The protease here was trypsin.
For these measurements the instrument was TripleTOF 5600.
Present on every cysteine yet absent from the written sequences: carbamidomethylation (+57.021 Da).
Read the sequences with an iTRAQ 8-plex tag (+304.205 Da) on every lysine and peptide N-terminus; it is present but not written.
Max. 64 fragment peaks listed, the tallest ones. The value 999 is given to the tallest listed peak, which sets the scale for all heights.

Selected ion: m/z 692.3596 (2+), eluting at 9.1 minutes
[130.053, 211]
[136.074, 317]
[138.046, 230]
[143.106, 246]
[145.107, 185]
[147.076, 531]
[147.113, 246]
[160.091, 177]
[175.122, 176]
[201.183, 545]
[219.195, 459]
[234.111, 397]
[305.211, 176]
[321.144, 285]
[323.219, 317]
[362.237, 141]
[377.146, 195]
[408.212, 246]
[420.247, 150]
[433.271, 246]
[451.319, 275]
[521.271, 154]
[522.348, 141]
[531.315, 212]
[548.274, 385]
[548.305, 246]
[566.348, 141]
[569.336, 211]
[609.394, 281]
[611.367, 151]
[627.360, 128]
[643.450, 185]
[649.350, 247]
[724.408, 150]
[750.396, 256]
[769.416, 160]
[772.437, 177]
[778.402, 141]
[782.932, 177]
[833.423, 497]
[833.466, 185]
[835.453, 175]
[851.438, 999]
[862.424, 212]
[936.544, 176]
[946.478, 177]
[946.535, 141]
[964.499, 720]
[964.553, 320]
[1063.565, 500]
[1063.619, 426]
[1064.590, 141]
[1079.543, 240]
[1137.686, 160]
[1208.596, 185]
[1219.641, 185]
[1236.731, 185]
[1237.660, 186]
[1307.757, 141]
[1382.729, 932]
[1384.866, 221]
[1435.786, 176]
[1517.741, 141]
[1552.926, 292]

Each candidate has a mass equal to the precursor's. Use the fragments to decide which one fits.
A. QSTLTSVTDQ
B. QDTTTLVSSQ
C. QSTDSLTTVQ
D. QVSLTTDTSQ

QDTTTLVSSQ, candidate B.

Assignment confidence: 0.99
Fragment assignments: {"b5": 851.438, "y1": 147.076, "b5-H2O": 833.423, "y2": 234.111, "y3": 321.144, "b4": 750.396, "b3": 649.350, "b1": 433.271, "b2": 548.305, "b9": 1237.660, "b9-H2O": 1219.641, "cleaved tag": 305.211}